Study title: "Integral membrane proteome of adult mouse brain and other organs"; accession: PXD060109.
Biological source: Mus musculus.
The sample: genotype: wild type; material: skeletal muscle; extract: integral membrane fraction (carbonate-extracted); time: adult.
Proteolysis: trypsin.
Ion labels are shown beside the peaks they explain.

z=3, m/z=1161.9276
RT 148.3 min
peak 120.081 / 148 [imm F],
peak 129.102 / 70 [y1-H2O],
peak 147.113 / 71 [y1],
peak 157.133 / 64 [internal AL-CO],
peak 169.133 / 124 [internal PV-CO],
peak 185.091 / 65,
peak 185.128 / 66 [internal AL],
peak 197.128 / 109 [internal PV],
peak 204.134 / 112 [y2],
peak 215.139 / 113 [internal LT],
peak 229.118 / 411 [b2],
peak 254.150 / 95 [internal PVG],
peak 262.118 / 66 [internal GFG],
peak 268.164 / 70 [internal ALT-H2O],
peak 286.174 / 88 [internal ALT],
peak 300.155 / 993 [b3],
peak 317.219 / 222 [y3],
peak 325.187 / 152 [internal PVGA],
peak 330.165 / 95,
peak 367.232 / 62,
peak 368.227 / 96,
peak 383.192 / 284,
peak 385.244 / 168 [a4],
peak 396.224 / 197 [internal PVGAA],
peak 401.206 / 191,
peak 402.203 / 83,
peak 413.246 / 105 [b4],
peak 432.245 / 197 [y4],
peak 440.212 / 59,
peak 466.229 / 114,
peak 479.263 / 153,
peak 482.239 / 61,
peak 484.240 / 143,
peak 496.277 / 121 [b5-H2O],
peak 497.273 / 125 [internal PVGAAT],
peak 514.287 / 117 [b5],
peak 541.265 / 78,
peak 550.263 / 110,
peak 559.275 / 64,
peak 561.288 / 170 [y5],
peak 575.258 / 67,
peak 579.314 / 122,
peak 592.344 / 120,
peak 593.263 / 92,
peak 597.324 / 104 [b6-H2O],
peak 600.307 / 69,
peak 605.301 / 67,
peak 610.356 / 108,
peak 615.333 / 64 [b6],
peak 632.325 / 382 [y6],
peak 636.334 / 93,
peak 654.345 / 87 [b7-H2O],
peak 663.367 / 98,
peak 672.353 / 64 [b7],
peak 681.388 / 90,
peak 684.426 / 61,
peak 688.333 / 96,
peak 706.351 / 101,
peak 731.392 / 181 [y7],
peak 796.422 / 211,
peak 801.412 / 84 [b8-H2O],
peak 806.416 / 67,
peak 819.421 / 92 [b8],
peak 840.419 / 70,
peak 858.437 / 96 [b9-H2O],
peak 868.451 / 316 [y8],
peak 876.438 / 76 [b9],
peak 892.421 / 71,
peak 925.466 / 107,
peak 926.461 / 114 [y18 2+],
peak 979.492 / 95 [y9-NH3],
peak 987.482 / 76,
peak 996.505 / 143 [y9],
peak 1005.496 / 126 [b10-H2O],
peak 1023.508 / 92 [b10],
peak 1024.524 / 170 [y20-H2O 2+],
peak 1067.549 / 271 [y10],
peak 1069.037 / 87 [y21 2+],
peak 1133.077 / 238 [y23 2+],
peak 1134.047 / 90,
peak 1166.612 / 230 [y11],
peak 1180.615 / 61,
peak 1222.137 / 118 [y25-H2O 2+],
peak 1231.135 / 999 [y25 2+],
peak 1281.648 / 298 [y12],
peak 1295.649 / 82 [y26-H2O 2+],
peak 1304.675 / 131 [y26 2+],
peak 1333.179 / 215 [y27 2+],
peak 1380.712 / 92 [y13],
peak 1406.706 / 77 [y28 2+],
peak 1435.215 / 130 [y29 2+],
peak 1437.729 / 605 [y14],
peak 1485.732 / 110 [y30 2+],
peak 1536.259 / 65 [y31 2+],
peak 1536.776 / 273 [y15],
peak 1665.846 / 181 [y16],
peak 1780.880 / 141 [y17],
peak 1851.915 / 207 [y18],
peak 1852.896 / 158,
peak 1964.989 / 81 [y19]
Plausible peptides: {"LDALTTGFGFPVGAATLADEVGVDVAQHVAEDLGK": 0.99}
Theoretical neutral mass: 3482.7569 Da
Intensity explained: 75%
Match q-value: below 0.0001
Protein: Trifunctional enzyme subunit alpha, mitochondrial (Hadha, Q8BMS1)
Location: 571-605
Protein's organism: Mus musculus
Measured neutral mass: 3482.761 Da